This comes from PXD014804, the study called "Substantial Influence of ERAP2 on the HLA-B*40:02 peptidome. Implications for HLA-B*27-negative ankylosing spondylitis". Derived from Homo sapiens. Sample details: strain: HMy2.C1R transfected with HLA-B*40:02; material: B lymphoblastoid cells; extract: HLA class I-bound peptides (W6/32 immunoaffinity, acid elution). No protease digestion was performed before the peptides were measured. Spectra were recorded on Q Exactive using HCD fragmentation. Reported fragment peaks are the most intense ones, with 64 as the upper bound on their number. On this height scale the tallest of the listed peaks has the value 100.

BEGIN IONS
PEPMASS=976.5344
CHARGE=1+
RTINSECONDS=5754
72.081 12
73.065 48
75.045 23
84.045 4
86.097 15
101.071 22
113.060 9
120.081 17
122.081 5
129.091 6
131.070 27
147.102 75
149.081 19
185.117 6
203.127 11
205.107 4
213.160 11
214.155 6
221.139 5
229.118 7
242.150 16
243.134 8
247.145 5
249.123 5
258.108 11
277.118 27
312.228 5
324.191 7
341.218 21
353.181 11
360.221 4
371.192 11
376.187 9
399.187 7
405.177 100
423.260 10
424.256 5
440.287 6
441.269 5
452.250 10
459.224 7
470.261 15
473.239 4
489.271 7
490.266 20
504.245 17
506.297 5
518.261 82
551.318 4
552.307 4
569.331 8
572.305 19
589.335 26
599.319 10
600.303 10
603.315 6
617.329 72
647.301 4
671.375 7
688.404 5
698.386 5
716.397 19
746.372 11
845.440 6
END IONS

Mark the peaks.
b2: 277.118
b3: 405.177
b4: 518.261
b5: 617.329
b6: 716.397
b7: 845.440
y2-18: 243.134
y4-18: 441.269
b5-18: 599.319
b5-17: 600.303
b6-18: 698.386
a2: 249.123
a4: 490.266
a5: 589.335
a6: 688.404
int(LVV): 312.228
int(QLV): 341.218
int(EQL-18): 353.181
int(EQL): 371.192
int(QLVV): 440.287
int(EQLV): 470.261
Imm-V: 72.081
Imm-E-18: 84.045
Imm-L/I: 86.097
Imm-Q: 101.071
Imm-F: 120.081

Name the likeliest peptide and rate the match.
FEQLVVEL (99%)